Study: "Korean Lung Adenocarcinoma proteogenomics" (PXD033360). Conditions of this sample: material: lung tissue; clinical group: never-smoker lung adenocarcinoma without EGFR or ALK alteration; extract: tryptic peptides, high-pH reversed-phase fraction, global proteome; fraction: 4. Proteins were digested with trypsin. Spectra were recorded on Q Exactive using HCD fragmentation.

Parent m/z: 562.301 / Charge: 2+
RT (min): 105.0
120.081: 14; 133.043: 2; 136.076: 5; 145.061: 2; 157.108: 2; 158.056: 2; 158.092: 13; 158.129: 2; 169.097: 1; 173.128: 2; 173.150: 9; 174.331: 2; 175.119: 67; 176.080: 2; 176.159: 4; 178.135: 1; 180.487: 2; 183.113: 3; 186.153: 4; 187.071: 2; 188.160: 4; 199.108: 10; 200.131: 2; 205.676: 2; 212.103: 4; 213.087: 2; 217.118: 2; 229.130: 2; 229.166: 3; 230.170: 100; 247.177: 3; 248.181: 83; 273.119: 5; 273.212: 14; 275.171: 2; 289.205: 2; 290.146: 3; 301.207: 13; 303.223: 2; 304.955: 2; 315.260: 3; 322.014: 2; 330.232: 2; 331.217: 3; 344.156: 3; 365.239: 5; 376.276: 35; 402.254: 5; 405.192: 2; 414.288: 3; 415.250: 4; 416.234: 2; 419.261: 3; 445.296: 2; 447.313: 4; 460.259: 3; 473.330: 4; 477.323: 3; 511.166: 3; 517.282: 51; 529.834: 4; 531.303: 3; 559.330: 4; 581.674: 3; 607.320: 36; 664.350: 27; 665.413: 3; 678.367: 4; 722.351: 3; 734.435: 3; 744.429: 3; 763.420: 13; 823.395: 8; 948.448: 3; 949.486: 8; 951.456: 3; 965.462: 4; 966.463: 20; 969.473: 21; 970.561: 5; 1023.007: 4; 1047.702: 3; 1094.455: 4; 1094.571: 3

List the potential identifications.
[TMT6plex]-ATDFVADR
Chance of being right: 99%

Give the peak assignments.
* 230.170 = whole tag
* 175.119 = y(1)
* 517.282 = b(3)
* 607.320 = y(5)
* 664.350 = b(4)
* 273.212 = a(1)
* 120.081 = immonium F
* 763.420 = b(5)
* 158.092 = y(1)-NH3
* 301.207 = b(1)
* 949.486 = b(7)
* 823.395 = y(7)
* 273.119 = y(2)-NH3
* 402.254 = b(2)
* 722.351 = y(6)
* 344.156 = y(3)-NH3
* 290.146 = y(2)
* 157.108 = y(1)-H2O

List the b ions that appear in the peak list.
b1, b2, b3, b4, b5 and b7.

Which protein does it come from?
Isocitrate dehydrogenase [NADP], mitochondrial (IDH2, P48735), residues 181 to 188.